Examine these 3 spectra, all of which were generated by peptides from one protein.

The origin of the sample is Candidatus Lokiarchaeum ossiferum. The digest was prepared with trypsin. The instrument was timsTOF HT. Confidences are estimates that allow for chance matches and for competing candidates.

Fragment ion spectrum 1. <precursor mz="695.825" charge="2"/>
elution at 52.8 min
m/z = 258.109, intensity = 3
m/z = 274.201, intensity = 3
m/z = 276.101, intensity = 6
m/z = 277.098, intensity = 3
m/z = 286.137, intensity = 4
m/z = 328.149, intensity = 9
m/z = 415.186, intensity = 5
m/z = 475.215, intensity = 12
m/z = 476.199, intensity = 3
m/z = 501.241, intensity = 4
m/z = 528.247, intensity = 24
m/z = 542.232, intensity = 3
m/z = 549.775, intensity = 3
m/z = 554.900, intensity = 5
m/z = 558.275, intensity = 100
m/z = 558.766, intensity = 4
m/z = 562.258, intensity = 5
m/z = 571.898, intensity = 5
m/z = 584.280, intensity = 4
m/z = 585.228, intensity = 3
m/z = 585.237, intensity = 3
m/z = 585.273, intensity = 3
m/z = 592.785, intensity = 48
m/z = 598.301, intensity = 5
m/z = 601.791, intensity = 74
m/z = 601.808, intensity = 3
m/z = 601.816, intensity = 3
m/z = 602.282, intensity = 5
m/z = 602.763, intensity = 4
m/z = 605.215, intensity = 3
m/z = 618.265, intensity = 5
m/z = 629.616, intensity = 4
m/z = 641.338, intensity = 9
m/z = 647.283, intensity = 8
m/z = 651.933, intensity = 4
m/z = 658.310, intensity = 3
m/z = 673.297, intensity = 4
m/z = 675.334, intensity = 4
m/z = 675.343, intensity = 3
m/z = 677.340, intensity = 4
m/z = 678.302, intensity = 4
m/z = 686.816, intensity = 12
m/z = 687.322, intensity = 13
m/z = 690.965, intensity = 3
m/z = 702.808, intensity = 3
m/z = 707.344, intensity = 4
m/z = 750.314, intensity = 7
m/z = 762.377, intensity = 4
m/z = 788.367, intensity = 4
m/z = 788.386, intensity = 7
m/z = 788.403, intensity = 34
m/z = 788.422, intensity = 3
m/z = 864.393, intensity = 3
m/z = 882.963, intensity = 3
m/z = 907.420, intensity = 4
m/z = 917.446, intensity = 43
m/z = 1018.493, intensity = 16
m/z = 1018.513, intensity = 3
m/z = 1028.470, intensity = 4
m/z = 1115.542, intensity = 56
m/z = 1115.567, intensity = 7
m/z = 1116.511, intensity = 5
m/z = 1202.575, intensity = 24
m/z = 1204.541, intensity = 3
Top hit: GMSPTEFISYMK
Assignment confidence: firm, 99%
Peak identities:
- 276.101: b3
- 328.149: internal-PTE
- 475.215: internal-PTEF
- 501.241: y8-NH3++
- 528.247: y4
- 558.275: y9++
- 585.237: b6-H2O
- 592.785: y10-H2O++
- 601.791: y10++
- 641.338: y5
- 658.310: y11-H2O++
- 675.334: internal-PTEFIS
- 686.816: prec-H2O++
- 687.322: prec-NH3++
- 750.314: b7
- 788.403: y6
- 917.446: y7
- 1018.493: y8
- 1115.542: y9
- 1202.575: y10

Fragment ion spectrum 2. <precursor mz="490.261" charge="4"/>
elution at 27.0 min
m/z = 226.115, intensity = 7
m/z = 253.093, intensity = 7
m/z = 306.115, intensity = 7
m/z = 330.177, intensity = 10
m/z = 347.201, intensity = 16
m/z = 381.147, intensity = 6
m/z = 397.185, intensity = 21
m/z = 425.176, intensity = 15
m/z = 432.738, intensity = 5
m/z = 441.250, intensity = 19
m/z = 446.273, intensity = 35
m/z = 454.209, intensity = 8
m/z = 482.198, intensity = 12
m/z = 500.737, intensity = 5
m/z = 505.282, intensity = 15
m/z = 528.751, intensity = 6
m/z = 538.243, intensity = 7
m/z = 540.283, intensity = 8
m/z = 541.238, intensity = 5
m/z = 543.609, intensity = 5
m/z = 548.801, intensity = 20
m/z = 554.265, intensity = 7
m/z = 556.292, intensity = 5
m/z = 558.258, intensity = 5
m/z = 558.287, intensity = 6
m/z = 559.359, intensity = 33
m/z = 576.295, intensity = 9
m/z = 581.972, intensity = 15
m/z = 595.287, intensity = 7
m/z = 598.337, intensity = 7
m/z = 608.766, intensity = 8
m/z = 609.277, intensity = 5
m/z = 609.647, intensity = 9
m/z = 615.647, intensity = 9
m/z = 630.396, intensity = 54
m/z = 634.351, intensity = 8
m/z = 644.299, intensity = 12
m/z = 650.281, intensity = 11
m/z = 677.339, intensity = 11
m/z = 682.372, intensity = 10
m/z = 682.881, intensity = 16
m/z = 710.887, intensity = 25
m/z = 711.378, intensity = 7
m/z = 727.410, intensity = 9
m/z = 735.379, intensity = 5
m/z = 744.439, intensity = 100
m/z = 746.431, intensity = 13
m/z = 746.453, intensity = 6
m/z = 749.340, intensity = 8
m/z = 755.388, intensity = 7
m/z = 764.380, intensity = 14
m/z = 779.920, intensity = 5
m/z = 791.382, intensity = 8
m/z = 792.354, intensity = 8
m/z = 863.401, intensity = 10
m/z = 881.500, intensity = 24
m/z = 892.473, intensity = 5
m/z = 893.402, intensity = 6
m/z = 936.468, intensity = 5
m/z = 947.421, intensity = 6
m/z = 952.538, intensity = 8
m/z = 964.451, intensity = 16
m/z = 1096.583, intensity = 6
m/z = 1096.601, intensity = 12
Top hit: LTADHGPAVSGAHNAIVTAR
Assignment confidence: firm, 99%
Peak identities:
- 253.093: internal-DH
- 330.177: y3-NH3
- 347.201: y3
- 425.176: internal-TADH
- 432.738: y8-NH3++
- 441.250: y8++
- 446.273: y4
- 505.282: y10++
- 540.283: y11-NH3++
- 548.801: y11++
- 558.287: y17+++
- 559.359: y5
- 581.972: y18+++
- 595.287: b6
- 598.337: y12++
- 615.647: y19+++
- 630.396: y6
- 682.372: y14++
- 710.887: y15++
- 727.410: y7-NH3
- 744.439: y7
- 881.500: y8
- 892.473: b19++
- 952.538: y9
- 1096.583: y11

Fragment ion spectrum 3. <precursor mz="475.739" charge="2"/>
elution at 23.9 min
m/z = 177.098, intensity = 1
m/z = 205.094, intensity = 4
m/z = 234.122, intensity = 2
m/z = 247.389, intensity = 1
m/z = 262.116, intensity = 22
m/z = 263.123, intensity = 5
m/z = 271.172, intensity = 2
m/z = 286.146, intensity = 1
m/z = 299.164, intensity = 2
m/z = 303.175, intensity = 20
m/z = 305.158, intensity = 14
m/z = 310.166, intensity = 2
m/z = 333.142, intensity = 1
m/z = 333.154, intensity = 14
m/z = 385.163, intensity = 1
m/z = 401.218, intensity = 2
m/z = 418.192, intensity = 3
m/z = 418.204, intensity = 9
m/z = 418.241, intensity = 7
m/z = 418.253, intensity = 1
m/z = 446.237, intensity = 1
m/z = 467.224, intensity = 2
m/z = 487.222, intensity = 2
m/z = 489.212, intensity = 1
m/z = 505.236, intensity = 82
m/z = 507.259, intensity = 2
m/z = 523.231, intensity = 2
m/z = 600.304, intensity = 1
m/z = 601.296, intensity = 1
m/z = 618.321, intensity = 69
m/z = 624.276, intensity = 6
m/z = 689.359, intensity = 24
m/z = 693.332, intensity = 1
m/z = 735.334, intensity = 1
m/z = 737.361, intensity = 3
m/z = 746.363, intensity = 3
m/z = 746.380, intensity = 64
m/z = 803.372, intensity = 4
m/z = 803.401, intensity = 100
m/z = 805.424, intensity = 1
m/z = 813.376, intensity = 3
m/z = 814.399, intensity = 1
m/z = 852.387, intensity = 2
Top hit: FGGAISDGAR
Assignment confidence: firm, 99%
Peak identities:
- 205.094: b2
- 234.122: a3
- 262.116: b3
- 286.146: y3-NH3
- 303.175: y3
- 305.158: a4
- 333.154: b4
- 418.204: y4
- 418.241: a5
- 446.237: b5
- 467.224: prec-NH3++
- 487.222: y5-H2O
- 505.236: y5
- 600.304: y6-H2O
- 601.296: y6-NH3
- 618.321: y6
- 689.359: y7
- 746.380: y8
- 803.401: y9

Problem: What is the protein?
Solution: ATP citrate synthase (NEF87_000072, A0ABY6HJT3).

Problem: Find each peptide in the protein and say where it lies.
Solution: LTADHGPAVSGAHNAIVTAR (412-431), FGGAISDGAR (451-460), GMSPTEFISYMK (469-480).

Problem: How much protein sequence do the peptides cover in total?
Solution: 42 of 610 residues, which is 7%.